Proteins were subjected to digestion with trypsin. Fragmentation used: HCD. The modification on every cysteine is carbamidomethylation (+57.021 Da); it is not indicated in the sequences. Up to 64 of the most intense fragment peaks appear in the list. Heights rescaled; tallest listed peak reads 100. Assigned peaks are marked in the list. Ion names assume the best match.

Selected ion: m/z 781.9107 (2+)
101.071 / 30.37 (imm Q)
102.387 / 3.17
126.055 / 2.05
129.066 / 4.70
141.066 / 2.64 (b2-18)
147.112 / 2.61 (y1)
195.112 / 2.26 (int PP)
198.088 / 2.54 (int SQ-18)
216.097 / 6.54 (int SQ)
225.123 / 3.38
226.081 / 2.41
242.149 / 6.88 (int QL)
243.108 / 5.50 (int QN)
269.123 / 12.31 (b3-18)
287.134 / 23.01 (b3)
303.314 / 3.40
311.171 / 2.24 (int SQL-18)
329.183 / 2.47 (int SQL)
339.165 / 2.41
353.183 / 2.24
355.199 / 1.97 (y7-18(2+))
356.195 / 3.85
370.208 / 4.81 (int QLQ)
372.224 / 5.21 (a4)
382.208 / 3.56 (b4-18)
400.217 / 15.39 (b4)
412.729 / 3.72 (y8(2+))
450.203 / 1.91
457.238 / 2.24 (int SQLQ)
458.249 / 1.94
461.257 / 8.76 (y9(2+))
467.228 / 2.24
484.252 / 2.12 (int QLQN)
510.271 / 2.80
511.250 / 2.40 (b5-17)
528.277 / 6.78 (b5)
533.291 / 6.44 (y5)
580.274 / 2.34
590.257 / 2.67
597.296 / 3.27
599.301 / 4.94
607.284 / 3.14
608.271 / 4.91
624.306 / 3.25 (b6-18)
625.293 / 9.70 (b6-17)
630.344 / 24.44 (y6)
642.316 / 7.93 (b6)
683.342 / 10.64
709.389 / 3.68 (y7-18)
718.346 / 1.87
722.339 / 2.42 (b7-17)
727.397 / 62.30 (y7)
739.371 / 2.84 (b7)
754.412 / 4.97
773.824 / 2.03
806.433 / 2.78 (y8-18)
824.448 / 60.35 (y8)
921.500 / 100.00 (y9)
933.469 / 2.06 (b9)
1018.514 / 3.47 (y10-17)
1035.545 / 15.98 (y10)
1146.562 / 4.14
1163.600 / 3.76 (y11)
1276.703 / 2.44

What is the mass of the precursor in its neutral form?
1561.807 Da, found by subtracting 1.00728 from the m/z and multiplying the difference by 2.

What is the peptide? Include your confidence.
ASQLQNPPPPPSTTK
Match probability: 99%

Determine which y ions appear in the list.
y1, y5, y6, y7, y8, y9, y10 and y11.

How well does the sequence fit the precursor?
The theoretical m/z is 781.9123, which gives an error of -2.0 ppm.